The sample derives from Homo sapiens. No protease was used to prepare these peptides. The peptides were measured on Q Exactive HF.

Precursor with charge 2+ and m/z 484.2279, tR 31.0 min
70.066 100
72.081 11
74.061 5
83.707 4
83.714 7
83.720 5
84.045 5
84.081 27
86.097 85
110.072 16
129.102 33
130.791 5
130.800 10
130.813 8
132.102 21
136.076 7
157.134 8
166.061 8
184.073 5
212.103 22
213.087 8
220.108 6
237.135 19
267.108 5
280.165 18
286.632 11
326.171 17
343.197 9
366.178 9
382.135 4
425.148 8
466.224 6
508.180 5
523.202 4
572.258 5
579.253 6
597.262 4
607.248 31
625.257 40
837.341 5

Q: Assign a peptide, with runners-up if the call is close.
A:
* VHEDGSPNL [very high]

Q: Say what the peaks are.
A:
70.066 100 imm P
72.081 11 imm V
74.061 5 unknown
83.707 4 unknown
83.714 7 unknown
83.720 5 unknown
84.045 5 imm E-H2O
84.081 27 unknown
86.097 85 imm L/I
110.072 16 imm H
129.102 33 unknown
130.791 5 unknown
130.800 10 unknown
130.813 8 unknown
132.102 21 y1
136.076 7 unknown
157.134 8 unknown
166.061 8 unknown
184.073 5 unknown
212.103 22 internal-PN
213.087 8 unknown
220.108 6 unknown
237.135 19 b2
267.108 5 internal-HE
280.165 18 unknown
286.632 11 unknown
326.171 17 y3-NH3
343.197 9 y3
366.178 9 b3
382.135 4 internal-HED
425.148 8 unknown
466.224 6 unknown
508.180 5 unknown
523.202 4 unknown
572.258 5 unknown
579.253 6 unknown
597.262 4 a6
607.248 31 b6-H2O
625.257 40 b6
837.341 5 unknown

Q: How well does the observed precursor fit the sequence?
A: A theoretical m/z of 484.2276 puts the error at +0.6 ppm.

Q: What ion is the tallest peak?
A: Ion: imm P. m/z: 70.066. Corresponds to the immonium ion of proline.

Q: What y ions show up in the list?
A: y1 and y3.

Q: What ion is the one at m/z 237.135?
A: The m/z 237.135 peak is b2, meaning the first 2 residues (VH), charge 1+.